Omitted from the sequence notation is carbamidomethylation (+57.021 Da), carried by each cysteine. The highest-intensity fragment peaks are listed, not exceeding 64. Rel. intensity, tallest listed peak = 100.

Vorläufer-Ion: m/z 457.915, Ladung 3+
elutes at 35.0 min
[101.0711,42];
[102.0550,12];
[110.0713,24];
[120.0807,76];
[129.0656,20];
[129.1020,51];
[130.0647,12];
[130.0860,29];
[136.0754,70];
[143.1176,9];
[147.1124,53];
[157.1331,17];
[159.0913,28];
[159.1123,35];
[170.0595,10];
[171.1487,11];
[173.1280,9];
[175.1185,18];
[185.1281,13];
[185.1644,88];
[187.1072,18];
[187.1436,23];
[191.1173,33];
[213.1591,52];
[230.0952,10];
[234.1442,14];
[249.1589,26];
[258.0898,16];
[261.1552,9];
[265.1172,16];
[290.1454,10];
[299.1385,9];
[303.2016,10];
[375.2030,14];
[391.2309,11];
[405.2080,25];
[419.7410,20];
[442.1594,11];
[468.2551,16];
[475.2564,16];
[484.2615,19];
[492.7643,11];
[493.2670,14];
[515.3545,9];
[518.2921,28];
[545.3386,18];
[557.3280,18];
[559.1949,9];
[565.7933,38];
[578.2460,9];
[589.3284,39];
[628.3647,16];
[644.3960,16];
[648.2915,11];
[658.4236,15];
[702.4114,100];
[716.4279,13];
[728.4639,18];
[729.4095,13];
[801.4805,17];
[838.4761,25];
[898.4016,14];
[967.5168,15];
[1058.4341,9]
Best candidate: GALYEGHEVLGVK
Chance of being right: 0.99
Could also be: nothing close
PTMs: none; Formula: C62H98N16O19; Monoisotopic mass: 1370.7194 Da; Matched intensity: 34%; Bond coverage: 9 of 12; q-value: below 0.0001; From protein: ATP-dependent 6-phosphofructokinase (LOC116304680, A0A6P8ITH9); Location: 492-504; Measured neutral mass: 1370.723 Da
Ion assignments: 147.1124 = y1 | 303.2016 = y3 | 515.3545 = y5 | 644.3960 = y6 | 391.2309 = y7(2+) | 838.4761 = y8 | 419.7410 = y8(2+) | 967.5168 = y9 | 484.2615 = y9(2+) | 565.7933 = y10(2+) | 129.0656 = b2 | 405.2080 = b4 | 129.1020 = y1-18 | 130.0860 = y1-17 | 475.2564 = y9-18(2+) | 101.0711 = a2 | 102.0550 = immonium E | 110.0713 = immonium H | 136.0754 = immonium Y

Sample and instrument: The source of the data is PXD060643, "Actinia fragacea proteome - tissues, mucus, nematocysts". Source organism: Actinia fragacea. Sample details: material: nematocysts; extract: SDT buffer protein extract, trypsin digest. The sample was digested using trypsin. Mass spectrometer: Q Exactive HF.